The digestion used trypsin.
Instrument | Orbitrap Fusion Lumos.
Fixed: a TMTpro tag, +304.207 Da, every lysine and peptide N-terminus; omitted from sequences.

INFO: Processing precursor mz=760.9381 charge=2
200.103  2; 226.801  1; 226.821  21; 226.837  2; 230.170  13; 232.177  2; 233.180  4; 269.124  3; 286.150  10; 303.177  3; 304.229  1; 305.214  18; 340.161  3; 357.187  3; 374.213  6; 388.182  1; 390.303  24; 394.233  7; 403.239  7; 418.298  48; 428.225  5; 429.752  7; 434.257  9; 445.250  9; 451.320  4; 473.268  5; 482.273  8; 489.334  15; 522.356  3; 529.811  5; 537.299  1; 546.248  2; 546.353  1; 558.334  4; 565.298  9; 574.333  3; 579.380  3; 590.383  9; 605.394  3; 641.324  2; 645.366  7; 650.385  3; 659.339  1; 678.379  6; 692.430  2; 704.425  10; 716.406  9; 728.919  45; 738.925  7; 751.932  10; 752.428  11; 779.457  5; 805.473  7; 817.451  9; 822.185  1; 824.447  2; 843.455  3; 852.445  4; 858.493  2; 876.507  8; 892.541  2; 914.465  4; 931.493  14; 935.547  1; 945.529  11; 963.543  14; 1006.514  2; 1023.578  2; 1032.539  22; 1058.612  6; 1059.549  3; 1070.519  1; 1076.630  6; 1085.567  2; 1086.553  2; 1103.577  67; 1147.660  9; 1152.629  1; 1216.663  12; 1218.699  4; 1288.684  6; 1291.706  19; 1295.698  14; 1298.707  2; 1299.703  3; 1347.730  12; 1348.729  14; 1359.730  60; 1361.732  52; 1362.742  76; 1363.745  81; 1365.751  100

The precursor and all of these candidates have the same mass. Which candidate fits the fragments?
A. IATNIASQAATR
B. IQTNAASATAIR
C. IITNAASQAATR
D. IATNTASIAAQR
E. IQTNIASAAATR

D
The counts of b and y ions that match are 8 for A, 3 for B, 2 for C, 20 for D and 3 for E.

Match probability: 0.99
Matched peaks: 286.150: y2-NH3; 303.177: y2; 305.214: tag ion; 357.187: y3-NH3; 374.213: y3; 388.182: ATNT internal; 390.303: a1; 418.298: b1; 428.225: y4-NH3; 445.250: y4; 489.334: b2; 558.334: y5; 590.383: b3; 645.366: y6; 704.425: b4; 716.406: y7; 751.932: precursor-H2O^2+; 752.428: precursor-NH3^2+; 805.473: b5; 817.451: y8; 858.493: b6-H2O; 876.507: b6; 914.465: y9-NH3; 931.493: y9; 935.547: a7; 945.529: b7-H2O; 963.543: b7; 1032.539: y10; 1058.612: b8-H2O; 1076.630: b8; 1085.567: y11-H2O; 1086.553: y11-NH3; 1103.577: y11; 1147.660: b9; 1218.699: b10